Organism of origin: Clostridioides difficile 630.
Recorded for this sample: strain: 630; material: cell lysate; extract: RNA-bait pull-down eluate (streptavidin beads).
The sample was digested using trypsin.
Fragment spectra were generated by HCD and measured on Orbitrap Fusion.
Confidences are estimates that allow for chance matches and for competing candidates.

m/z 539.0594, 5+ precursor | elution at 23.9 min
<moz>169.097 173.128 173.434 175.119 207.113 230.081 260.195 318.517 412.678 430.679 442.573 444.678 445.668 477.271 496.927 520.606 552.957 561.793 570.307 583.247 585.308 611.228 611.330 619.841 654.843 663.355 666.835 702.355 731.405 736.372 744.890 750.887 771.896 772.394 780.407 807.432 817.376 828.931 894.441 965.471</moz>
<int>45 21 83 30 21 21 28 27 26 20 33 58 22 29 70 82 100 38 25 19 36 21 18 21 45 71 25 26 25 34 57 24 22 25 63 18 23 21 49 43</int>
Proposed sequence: no peptide assigned
Measured neutral mass: 2690.261 Da